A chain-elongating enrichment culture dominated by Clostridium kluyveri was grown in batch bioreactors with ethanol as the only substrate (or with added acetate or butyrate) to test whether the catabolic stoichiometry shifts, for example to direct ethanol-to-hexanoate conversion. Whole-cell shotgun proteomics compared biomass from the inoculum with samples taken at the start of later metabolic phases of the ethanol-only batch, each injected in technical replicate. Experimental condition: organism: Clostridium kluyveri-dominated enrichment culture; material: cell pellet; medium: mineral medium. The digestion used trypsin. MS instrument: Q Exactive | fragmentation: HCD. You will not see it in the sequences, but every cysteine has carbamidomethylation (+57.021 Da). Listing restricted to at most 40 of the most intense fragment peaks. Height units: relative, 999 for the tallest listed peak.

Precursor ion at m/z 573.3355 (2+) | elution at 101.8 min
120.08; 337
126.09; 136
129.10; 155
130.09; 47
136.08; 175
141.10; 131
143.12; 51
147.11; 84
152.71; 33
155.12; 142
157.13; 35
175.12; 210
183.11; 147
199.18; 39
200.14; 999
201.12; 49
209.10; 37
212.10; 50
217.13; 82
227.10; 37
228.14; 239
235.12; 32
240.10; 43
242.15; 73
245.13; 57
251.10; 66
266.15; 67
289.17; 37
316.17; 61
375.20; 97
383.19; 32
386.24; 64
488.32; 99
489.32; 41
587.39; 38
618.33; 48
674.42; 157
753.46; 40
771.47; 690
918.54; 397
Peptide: NIFPSVLSIR
How sure: 99%
Not ruled out: n/a
Modified residues: none
Chemical formula: C53H88N14O14
Neutral mass: 1144.656 Da
Fragment annotation: [(175.12, "y1"), (488.32, "y4"), (587.39, "y5"), (674.42, "y6"), (771.47, "y7"), (386.24, "y7^2+"), (918.54, "y8"), (228.14, "b2"), (375.20, "b3"), (753.46, "y7-18"), (200.14, "a2"), (183.11, "LS-18 internal"), (201.12, "LS internal"), (217.13, "FP-28 internal"), (245.13, "FP internal"), (120.08, "F immonium")]